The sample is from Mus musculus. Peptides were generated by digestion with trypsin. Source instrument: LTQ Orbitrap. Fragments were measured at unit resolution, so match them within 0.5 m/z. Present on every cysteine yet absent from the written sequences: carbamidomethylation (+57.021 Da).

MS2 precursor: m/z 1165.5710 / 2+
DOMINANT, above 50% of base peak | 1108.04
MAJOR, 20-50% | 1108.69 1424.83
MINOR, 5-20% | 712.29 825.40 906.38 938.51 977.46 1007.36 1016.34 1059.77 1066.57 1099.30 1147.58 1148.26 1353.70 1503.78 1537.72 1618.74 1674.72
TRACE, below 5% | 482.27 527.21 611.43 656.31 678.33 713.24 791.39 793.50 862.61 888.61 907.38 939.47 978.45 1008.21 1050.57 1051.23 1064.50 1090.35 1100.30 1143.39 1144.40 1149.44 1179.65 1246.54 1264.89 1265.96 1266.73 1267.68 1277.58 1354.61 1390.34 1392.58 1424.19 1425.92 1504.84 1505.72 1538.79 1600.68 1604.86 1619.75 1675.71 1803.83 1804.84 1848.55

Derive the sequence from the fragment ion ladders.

Precursor: m/z 1165.5710; charge: 2+; neutral mass: 2329.127 Da.

y series, C-terminal end first, starting from the mass of water plus a proton (19.018):
y 482.27: +463.25 = an unresolved gap
y 611.43: +129.16 = E
y 712.29: +100.86 = T
y 825.40: +113.11 = L/I
y 938.51: +113.11 = L/I
y 1066.57: +128.06 = K/Q
y 1179.65: +113.08 = L/I
y 1266.73: +87.08 = S
y 1353.70: +86.97 = S
y 1424.83: +71.13 = A
y 1537.72: +112.89 = L/I
y 1674.72: +137.00 = H
y 1803.83: +129.11 = E
MH+ minus the last y ion: 526.30 = an unresolved gap

b-ion ladder, read starting at the N-terminus, from a single proton (1.007):
b 527.21: +526.20 = an unresolved gap
b 656.31: +129.10 = E
b 793.50: +137.19 = H
b 906.38: +112.88 = L/I
b 977.46: +71.08 = A
b 1064.50: +87.04 = S
b 1392.58: +328.08 = an unresolved gap
b 1505.72: +113.14 = L/I
b 1618.74: +113.02 = L/I

The steps fix {526.20}EHLASSL(K/Q)LLTE{463.25}, where a mass stands for residues that they leave open. I and L are not distinguished.

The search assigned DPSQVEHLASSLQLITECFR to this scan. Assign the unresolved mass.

526.20 Da is DPSQV, whose residues add up to 526.239.
463.25 Da is C(cam)FR, whose residues add up to 463.200.
The peptide's calculated mass is 2329.137 Da.

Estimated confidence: confident, 99%
Labelled peaks:
482.27  y3
527.21  b5
611.43  y4
656.31  b6
712.29  y5
713.24  y5 isotope
793.50  b7
825.40  y6
906.38  b8
907.38  b8 isotope
938.51  y7
939.47  y7 isotope
977.46  b9
978.45  b9 isotope
1016.34  y17^2+
1050.57  y18-H2O^2+
1059.77  y18^2+
1064.50  b10
1066.57  y8
1099.30  y19-H2O^2+
1108.04  y19^2+
1179.65  y9
1246.54  b12-H2O
1266.73  y10
1267.68  y10 isotope
1353.70  y11
1354.61  y11 isotope
1392.58  b13
1424.83  y12
1425.92  y12 isotope
1505.72  b14
1537.72  y13
1538.79  y13 isotope
1618.74  b15
1619.75  b15 isotope
1674.72  y14
1675.71  y14 isotope
1803.83  y15
1804.84  y15 isotope